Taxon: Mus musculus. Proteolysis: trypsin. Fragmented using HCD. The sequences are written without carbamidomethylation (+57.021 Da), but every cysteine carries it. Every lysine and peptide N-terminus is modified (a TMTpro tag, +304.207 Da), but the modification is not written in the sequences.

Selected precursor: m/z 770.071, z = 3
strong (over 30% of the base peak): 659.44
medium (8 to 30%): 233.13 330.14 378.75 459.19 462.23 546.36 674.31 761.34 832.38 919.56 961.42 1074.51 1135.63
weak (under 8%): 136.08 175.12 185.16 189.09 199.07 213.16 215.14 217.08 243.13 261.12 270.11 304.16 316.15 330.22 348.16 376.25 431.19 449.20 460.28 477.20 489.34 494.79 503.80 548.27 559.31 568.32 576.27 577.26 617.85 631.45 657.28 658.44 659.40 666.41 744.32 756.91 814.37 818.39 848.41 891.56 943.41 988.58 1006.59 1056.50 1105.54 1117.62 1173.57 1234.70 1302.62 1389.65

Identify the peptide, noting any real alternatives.
ALGLPYSEVIEASPDGTER, very strong

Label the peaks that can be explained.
[(136.08, "immonium Y"), (175.12, "y1"), (185.16, "int VI-CO"), (189.09, "int SE-CO"), (199.07, "int SE-H2O"), (213.16, "int VI"), (215.14, "int IE-CO"), (217.08, "int SE"), (233.13, "int PY-CO"), (243.13, "int IE"), (261.12, "int PY"), (270.11, "int PDG"), (304.16, "y2"), (316.15, "int SEV"), (330.14, "int PYS-H2O"), (348.16, "int PYS"), (376.25, "b1"), (462.23, "y4"), (477.20, "int PYSE"), (489.34, "b2"), (546.36, "b3"), (576.27, "int PYSEV"), (577.26, "y5"), (631.45, "a4"), (657.28, "y6-NH3"), (659.44, "b4"), (674.31, "y6"), (744.32, "y7-NH3"), (761.34, "y7"), (814.37, "y8-H2O"), (832.38, "y8"), (891.56, "a6"), (919.56, "b6"), (943.41, "y9-H2O"), (961.42, "y9"), (988.58, "b7-H2O"), (1006.59, "b7"), (1056.50, "y10-H2O"), (1074.51, "y10"), (1117.62, "b8-H2O"), (1135.63, "b8"), (1173.57, "y11"), (1234.70, "b9"), (1302.62, "y12"), (1389.65, "y13")]

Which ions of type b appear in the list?
b1, b2, b3, b4, b6, b7, b8 and b9.